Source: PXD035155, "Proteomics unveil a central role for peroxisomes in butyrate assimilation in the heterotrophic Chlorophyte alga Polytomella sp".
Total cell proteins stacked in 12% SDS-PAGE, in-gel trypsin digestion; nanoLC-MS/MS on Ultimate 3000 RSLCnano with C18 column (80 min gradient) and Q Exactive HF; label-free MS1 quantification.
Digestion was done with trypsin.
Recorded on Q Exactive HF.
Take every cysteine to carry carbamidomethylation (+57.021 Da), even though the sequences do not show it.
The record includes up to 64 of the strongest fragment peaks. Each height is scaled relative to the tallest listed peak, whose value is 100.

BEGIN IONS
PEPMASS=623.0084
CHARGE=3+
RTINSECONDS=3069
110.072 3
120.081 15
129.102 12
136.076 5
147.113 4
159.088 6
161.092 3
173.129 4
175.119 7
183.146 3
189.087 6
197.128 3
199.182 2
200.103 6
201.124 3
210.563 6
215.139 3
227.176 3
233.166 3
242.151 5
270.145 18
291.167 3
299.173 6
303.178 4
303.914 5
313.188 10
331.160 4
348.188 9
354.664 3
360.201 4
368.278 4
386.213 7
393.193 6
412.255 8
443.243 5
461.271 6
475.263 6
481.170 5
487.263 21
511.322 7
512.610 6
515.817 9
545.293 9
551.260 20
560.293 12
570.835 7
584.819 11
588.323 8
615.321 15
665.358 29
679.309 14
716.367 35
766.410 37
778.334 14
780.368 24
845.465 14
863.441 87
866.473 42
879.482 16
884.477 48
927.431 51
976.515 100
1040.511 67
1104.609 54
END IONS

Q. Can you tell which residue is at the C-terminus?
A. Arginine, R.

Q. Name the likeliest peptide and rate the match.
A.
* STVAQLVKLFTQTGAM(+15.99)R - 99%

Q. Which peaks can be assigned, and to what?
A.
120.081 → imm. F
161.092 → a2
175.119 → y1
189.087 → b2
270.145 → b3-18
299.173 → int. VAQ
313.188 → int. AQL
331.160 → y6-18^2
386.213 → y4-64
393.193 → y3
412.255 → int. VAQL
487.263 → y5-64
551.260 → y5
584.819 → y10^2
615.321 → y6-64
679.309 → y6
716.367 → y7-64
780.368 → y7
863.441 → y8-64
927.431 → y8
1040.511 → y9

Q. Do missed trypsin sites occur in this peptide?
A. missed=1; after K8.

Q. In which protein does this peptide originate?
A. ATP synthase subunit alpha (PPAR00522_LOCUS16928, A0A7S0V9Y1, Polytomella parva), residues 267 to 283.

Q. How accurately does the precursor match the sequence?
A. The m/z should be 623.0084 in theory, so the error is 0.0 ppm.